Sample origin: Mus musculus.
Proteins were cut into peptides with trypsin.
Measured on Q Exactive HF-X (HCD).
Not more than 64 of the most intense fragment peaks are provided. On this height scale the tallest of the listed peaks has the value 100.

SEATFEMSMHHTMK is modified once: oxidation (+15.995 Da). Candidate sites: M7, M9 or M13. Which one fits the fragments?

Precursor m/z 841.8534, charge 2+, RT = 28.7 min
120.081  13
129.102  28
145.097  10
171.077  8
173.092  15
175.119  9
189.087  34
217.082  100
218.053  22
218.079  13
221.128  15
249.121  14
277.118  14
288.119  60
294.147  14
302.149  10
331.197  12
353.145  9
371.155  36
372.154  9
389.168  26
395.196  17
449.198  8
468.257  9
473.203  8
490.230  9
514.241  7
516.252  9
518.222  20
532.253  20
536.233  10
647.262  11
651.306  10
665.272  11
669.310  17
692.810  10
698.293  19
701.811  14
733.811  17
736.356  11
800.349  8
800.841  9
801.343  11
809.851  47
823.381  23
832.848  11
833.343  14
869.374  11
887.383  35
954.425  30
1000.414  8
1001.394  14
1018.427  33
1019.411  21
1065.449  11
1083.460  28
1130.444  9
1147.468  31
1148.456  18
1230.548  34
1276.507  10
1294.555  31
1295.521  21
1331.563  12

Result: site M13, SEATFEMSMHHTM[+15.9949]K. The site that agrees with y3 at 395.196, y4 at 532.253 and y5 at 669.310 is M13 and not M9. Judged by y4 at 532.253, y5 at 669.310 and y7 at 887.383, the fit is to M13 and not to M7.

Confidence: very strong, 99%
Assigned peaks: y2 294.147; y3 395.196; y4 532.253; y5 669.310; y6 800.349; y7 887.383; y8 1018.427; y9 1147.468; y10 1294.555; y11^2 698.293; y12^2 733.811; b2 217.082; b3 288.119; b4 389.168; b5 536.233; b6 665.272; y1-18 129.102; y2-17 277.118; y3-64 331.197; y4-64 468.257; y4-18 514.241; y5-18 651.306; y6-64 736.356; y7-64 823.381; y7-18 869.374; y8-64 954.425; y8-18 1000.414; y8-17 1001.394; y9-64 1083.460; y9-17 1130.444; y10-18 1276.507; y12-64^2 701.811; b4-18 371.155; b5-18 518.222; b6-18 647.262; a2 189.087; precursor-64^2 809.851; precursor-18^2 832.848; precursor-17^2 833.343; int. AT-28 145.097; int. AT 173.092; int. TF-28 221.128; int. TF 249.121; int. EATF 449.198; immonium F 120.081